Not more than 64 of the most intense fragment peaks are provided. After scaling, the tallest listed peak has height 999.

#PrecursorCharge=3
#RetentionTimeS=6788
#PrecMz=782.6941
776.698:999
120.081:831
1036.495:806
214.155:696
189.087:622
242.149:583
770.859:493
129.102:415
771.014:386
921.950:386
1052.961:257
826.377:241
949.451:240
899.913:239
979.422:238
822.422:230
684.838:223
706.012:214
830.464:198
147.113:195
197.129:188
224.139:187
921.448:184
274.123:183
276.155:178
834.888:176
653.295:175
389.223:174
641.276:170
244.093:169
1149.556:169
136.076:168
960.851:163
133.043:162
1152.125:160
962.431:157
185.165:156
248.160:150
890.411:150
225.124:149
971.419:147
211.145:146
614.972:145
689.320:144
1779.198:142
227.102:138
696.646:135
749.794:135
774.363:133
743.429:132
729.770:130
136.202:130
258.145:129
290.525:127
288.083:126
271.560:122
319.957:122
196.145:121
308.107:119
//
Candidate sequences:
  QLFC(+57.02)EQGDGGTEGHSPSGILEK (prob. 90%)
Modified residues: carbamidomethylation on C4; Molecular formula: C98H152N28O37S; Mass error: +0.5 ppm; Backbone bonds with an ion: 10 of 21; Protein: Band 3 anion transport protein (SLC4A1, P02730); Location: 198-219; Organism: Homo sapiens
Fragment matches: 120.081 immonium F, 129.102 y_1-H2O, 133.043 immonium C(cam), 147.113 y_1, 214.155 a_2, 224.139 b_2-H2O, 225.124 b_2-NH3, 242.149 b_2, 258.145 y_2-H2O, 276.155 y_2, 308.107 internal-FC(+57.02), 389.223 b_3, 684.838 y_14(2+), 743.429 y_7, 749.794 b_14-H2O(2+), 770.859 y_16(2+), 776.698 parent-H2O(3+), 826.377 y_17-NH3(2+), 830.464 y_8, 834.888 y_17(2+), 890.411 y_18-H2O(2+), 979.422 b_19(2+), 1052.961 y_20(2+)

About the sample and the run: Material from Homo sapiens was analysed. Experimental condition: material: colorectal tissue, microdissected cells (FFPE); clinical group: normal mucosa. The experiment used HCD for fragmentation.